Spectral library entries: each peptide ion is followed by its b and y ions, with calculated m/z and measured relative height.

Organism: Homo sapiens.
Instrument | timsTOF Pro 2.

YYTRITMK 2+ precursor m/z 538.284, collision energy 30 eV
278.153=65.2 [y(2)]
428.182=87.5 [b(3)]
584.283=99.1 [b(4)]
697.367=50.0 [b(5)]
749.434=66.1 [y(6)]
798.414=100.0 [b(6)]
912.497=66.1 [y(7)]
929.455=99.1 [b(7)]

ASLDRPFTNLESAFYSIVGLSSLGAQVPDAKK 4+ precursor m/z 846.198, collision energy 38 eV
275.208=35.3 [y(2)]
346.245=20.4 [y(3)]
387.187=24.3 [b(4)]
394.208=18.9 [b(7)++]
457.259=12.7 [y(9)++]
461.272=7.9 [y(4)]
501.754=30.1 [b(9)++]
543.289=16.9 [b(5)]
557.317=19.3 [y(11)++]
558.296=35.5 [b(10)++]
558.325=75.2 [y(5)]
600.833=19.7 [y(12)++]
622.817=58.5 [b(11)++]
640.341=26.1 [b(6)]
657.375=22.4 [y(13)++]
657.393=14.7 [y(6)]
666.333=24.8 [b(12)++]
685.886=41.0 [y(14)++]
701.852=20.0 [b(13)++]
735.420=14.9 [y(15)++]
775.386=26.1 [b(14)++]
785.452=28.3 [y(7)]
787.410=37.5 [b(7)]
791.962=13.8 [y(16)++]
835.478=81.8 [y(17)++]
856.489=28.3 [y(8)]
856.918=26.1 [b(15)++]
888.457=23.0 [b(8)]
900.434=33.5 [b(16)++]
913.510=20.0 [y(9)]
917.009=69.7 [y(18)++]
990.544=52.8 [y(19)++]
1002.500=47.6 [b(9)]
1006.510=28.7 [b(18)++]
1026.062=47.1 [y(20)++]
1026.594=11.2 [y(10)]
1069.578=100.0 [y(21)++]
1113.626=25.4 [y(11)]
1115.584=46.9 [b(10)]
1134.099=28.3 [y(22)++]
1135.079=19.3 [b(21)++]
1190.642=19.5 [y(23)++]
1200.658=20.2 [y(12)]
1244.627=13.6 [b(11)]
1247.663=27.4 [y(24)++]
1313.742=14.0 [y(13)]
1331.659=28.7 [b(12)]
1370.764=24.1 [y(14)]
1371.721=9.9 [y(26)++]
1402.696=10.3 [b(13)]
1469.832=9.2 [y(15)]
1549.765=12.5 [b(14)]

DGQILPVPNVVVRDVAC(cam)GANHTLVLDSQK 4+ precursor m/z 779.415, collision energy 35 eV
301.114=68.8 [b(3)]
414.198=100.0 [b(4)]
477.230=30.2 [y(4)]
520.790=32.0 [y(9)++]
527.282=28.1 [b(5)]
577.812=34.4 [y(10)++]
689.383=19.2 [y(6)]
721.856=32.3 [y(13)++]
757.375=20.7 [y(14)++]
802.467=20.7 [y(7)]
903.515=26.8 [y(8)]
1040.573=7.3 [y(9)]
1154.616=19.7 [y(10)]
1196.624=30.4 [y(22)++]
1294.684=19.9 [y(24)++]

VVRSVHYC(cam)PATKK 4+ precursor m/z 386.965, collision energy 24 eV
339.706=100.0 [b(6)++]
355.245=84.6 [b(3)]
376.255=82.9 [y(3)]
442.277=61.5 [b(4)]
447.293=96.6 [y(4)]
501.253=90.6 [b(8)++]
541.346=93.2 [b(5)]
544.345=75.2 [y(5)]
678.405=80.3 [b(6)]
704.376=64.1 [y(6)]